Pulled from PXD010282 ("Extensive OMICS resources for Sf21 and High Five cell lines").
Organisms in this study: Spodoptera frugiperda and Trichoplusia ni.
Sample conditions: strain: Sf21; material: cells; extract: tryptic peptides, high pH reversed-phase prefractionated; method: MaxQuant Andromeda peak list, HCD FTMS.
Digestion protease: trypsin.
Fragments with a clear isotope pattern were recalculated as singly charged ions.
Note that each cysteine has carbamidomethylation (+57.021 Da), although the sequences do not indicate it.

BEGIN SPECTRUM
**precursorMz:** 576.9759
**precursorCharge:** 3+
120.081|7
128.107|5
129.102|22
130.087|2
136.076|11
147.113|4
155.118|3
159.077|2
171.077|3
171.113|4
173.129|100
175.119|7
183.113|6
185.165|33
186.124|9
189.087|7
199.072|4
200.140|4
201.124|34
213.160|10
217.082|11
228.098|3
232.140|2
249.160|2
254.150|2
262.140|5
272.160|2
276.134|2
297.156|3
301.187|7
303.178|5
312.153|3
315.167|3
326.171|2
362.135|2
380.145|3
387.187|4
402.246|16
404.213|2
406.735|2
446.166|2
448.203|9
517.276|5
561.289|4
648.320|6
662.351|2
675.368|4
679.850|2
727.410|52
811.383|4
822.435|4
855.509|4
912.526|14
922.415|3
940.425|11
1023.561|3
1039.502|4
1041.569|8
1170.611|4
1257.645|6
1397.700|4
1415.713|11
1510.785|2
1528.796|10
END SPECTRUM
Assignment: TVLGTSEEGKPLDVAGR
Assignment confidence: almost certain
Alternative assignments: none in contention
PTMs: none | Monoisotopic mass: 1727.9054 Da | Precursor mass error: +0.3 ppm | Intensity explained: 72% | Cleavages seen: 14 of 16 | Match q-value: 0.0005 | Measured neutral mass: 1727.906 Da
Assigned peaks:
a2 173.129
y7 727.410
b2 201.124
internal VL-CO 185.165
y4 402.246
y9 912.526
y14 1415.713
internal SE 217.082
internal VL 213.160
y15 1528.796
internal GK 186.124
y10 1041.569
internal TS 189.087
y1 175.119
y12 1257.645
b2-H2O 183.113
y5 517.276
y3 303.178
y11 1170.611
internal LG 171.113
y8 855.509
internal SE-H2O 199.072
y14-H2O 1397.700
internal TS-H2O 171.077
y10-H2O 1023.561
internal EGK-H2O 297.156
internal EGK 315.167
y13 2+ 679.850
y2 232.140
internal PLD 326.171
internal LGT 272.160
internal LGT-H2O 254.150
y15-H2O 1510.785
internal GT 159.077